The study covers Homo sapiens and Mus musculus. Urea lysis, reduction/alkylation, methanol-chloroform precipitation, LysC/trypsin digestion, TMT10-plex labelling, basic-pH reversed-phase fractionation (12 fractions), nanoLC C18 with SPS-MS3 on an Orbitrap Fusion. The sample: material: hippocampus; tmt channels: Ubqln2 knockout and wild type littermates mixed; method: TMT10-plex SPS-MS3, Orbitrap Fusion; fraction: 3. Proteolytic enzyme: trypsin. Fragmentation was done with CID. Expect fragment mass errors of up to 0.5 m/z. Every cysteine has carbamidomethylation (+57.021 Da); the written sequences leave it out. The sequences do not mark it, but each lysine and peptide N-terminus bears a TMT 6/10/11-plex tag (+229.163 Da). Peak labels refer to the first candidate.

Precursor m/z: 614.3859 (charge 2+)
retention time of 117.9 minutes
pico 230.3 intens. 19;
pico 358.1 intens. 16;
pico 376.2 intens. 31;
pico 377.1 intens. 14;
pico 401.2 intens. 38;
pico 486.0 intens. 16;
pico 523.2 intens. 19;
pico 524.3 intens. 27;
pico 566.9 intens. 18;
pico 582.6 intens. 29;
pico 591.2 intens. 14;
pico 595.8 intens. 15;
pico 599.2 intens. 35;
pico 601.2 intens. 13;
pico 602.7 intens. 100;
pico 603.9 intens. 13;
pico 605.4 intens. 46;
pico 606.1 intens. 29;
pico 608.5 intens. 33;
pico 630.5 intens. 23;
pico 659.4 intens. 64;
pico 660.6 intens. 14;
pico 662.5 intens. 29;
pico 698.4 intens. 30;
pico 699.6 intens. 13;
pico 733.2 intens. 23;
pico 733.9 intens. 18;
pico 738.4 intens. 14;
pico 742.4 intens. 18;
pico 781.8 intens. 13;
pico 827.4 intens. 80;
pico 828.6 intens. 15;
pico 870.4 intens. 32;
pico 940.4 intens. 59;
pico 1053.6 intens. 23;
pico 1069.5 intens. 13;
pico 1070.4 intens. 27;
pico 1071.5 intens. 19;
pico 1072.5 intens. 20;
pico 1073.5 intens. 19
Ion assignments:
401.2 y(3) +LLR
742.4 y(6) +LVE
870.4 y(7) +Q
358.1 b(1) +Q
486.0 b(2) +Q
599.2 b(3) +L
698.4 b(4) +V
827.4 b(5) +E
940.4 b(6) +L
1053.6 b(7) +L
605.4 precursor-H2O++
606.1 precursor-NH3++
828.6 b(5) isotope
Possible peptides:
* QQLVELLR | almost certain
Modified residues: only the fixed ones; Precursor error: +1.9 ppm; Explained intensity: 40%; Backbone bonds with an ion: 7 of 7; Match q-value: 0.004; Taxon: Mus musculus; Neutral mass: 1226.757 Da; Residues the ladder does not order: none